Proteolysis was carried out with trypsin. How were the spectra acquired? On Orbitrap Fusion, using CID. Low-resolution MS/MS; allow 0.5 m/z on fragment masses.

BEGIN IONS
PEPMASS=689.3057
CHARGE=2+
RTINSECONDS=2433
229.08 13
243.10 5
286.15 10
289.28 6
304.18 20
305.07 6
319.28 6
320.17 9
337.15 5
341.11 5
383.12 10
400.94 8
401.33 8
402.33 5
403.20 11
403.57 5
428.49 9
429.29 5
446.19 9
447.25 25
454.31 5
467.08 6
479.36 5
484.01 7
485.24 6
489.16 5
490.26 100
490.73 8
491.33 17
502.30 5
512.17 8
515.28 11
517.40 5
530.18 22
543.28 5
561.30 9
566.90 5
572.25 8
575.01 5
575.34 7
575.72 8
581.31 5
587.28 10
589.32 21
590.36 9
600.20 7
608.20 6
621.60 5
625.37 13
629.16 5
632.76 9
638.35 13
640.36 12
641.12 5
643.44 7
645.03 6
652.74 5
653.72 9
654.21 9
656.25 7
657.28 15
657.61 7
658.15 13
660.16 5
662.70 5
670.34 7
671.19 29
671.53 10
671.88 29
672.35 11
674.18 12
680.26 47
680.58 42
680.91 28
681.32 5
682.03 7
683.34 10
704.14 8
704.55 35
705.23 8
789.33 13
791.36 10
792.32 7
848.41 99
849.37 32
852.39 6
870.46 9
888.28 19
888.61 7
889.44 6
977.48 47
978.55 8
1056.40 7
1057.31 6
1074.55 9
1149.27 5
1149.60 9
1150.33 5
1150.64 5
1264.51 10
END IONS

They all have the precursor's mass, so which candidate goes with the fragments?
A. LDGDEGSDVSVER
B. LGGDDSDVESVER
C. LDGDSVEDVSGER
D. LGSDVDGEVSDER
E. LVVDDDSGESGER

A
Matched b and y ions by option: 22 for A, 10 for B, 15 for C, 6 for D and 5 for E.

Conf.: 99%
Annotation:
229.08 → b2
286.15 → b3
304.18 → y2
383.12 → b4-H2O
403.20 → y3
490.26 → y4
502.30 → a5
512.17 → b5-H2O
530.18 → b5
572.25 → y5-NH3
575.34 → y11 2+
587.28 → b6
589.32 → y5
590.36 → y5 M+1
632.76 → y12 2+
656.25 → b7-H2O
674.18 → b7
680.26 → precursor-H2O 2+
704.55 → y6
789.33 → b8
791.36 → y7
848.41 → y8
849.37 → y8 M+1
888.28 → b9
977.48 → y9
978.55 → y9 M+1
1056.40 → b11-H2O
1057.31 → b11-H2O M+1
1074.55 → b11
1149.60 → y11
1264.51 → y12